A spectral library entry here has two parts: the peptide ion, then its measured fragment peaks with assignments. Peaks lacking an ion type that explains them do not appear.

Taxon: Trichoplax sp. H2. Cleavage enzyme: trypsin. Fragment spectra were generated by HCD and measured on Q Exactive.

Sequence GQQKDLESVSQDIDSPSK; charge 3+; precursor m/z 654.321
147.113 (I=34) = y(1)
159.112 (I=14) = int(SV-CO)
169.060 (I=16) = b(2)-NH3
186.087 (I=40) = b(2)
187.108 (I=10) = int(SV)
216.099 (I=29) = int(SQ)
234.145 (I=9) = y(2)
244.091 (I=9) = int(QD)
331.125 (I=17) = int(SQD)
331.197 (I=67) = y(3)
400.222 (I=14) = y(4)-H2O
418.232 (I=70) = y(4)
436.215 (I=10) = y(8)-H2O(2+)
533.259 (I=67) = y(5)
646.340 (I=46) = y(6)
761.367 (I=100) = y(7)
799.400 (I=15) = b(7)
868.409 (I=36) = b(8)-H2O
872.392 (I=11) = y(8)-NH3
886.431 (I=18) = b(8)
889.422 (I=18) = y(8)
976.458 (I=83) = y(9)
Confidence: very high

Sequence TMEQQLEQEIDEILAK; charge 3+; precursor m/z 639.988
147.112 (I=51) = y(1)
201.122 (I=36) = y(2)-NH3
205.099 (I=48) = a(2)
215.138 (I=33) = int(LE-CO)
218.149 (I=49) = y(2)
229.116 (I=25) = int(ID)
233.094 (I=31) = b(2)
240.096 (I=86) = int(EQ-H2O)
243.132 (I=39) = int(LE)
245.075 (I=42) = int(DE)
257.122 (I=20) = int(QQ)
258.106 (I=62) = int(EQ)
331.232 (I=48) = y(3)
358.160 (I=63) = int(EID)
362.135 (I=26) = b(3)
444.315 (I=21) = y(4)
471.244 (I=27) = int(IDEI)
490.192 (I=24) = b(4)
520.778 (I=13) = y(9)-H2O(2+)
573.359 (I=31) = y(5)
618.252 (I=48) = b(5)
688.385 (I=100) = y(6)
731.335 (I=30) = b(6)
801.470 (I=66) = y(7)
930.510 (I=41) = y(8)
1041.541 (I=32) = y(9)-NH3
1058.569 (I=22) = y(9)
Confidence: very high

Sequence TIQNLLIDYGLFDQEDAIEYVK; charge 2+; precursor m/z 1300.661
187.143 (I=38) = a(2)
228.133 (I=19) = int(NL)
243.108 (I=58) = int(QN)
341.217 (I=23) = int(NLL)
356.192 (I=55) = int(IQN)
409.244 (I=41) = y(3)
457.239 (I=56) = b(4)
469.277 (I=33) = int(IQNL)
538.283 (I=55) = y(4)
552.311 (I=47) = b(5)-H2O
553.299 (I=41) = b(5)-NH3
570.322 (I=100) = b(5)
651.367 (I=23) = y(5)
665.395 (I=38) = b(6)-H2O
666.387 (I=49) = b(6)-NH3
683.404 (I=52) = b(6)
722.404 (I=40) = y(6)
837.436 (I=19) = y(7)
1094.524 (I=17) = y(9)
1209.558 (I=23) = y(10)
1356.623 (I=44) = y(11)
1357.637 (I=48) = y(11)+i
1469.689 (I=17) = y(12)
1526.725 (I=84) = y(13)
1689.797 (I=57) = y(14)
1804.822 (I=83) = y(15)
1917.912 (I=65) = y(16)
2030.965 (I=33) = y(17)
2031.981 (I=55) = y(17)+i
Confidence: very high

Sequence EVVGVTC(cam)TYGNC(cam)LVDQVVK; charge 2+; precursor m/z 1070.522
147.112 (I=49) = y(1)
201.123 (I=43) = a(2)
229.118 (I=57) = b(2)
310.175 (I=36) = b(3)-H2O
367.195 (I=45) = b(4)-H2O
385.210 (I=100) = b(4)
473.311 (I=42) = y(4)
588.334 (I=39) = y(5)
778.374 (I=38) = y(13)(2+)
1131.582 (I=40) = y(10)
1294.648 (I=36) = y(11)
1656.749 (I=39) = y(14)
Confidence: very high